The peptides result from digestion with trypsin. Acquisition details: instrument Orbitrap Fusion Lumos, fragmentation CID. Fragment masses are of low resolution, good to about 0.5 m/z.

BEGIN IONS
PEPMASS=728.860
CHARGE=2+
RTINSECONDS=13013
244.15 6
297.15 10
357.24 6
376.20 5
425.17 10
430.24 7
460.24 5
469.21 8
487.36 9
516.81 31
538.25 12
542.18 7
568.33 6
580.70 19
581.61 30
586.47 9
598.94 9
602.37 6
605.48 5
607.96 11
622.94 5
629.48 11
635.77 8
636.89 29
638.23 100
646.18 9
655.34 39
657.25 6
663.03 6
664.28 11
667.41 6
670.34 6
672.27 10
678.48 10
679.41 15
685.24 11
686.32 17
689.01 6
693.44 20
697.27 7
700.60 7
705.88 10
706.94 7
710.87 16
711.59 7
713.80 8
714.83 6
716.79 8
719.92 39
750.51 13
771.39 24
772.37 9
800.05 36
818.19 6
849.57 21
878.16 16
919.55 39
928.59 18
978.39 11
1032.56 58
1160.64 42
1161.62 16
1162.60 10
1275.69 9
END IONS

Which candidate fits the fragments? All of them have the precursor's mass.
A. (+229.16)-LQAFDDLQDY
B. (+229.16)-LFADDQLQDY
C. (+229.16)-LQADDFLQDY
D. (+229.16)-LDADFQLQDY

Answer: C
Totals of matched b and y ions: 9 for A, 7 for B, 12 for C and 8 for D.

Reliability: 99%
Fragment assignments:
- 297.15: y(2)+
- 425.17: y(3)+
- 538.25: y(4)+
- 629.48: a(4)+
- 657.25: b(4)+
- 667.41: y(5)-H2O+
- 685.24: y(5)+
- 719.92: p-H2O++
- 919.55: b(6)+
- 1032.56: b(7)+
- 1160.64: b(8)+
- 1161.62: b(8)+ iso1
- 1275.69: b(9)+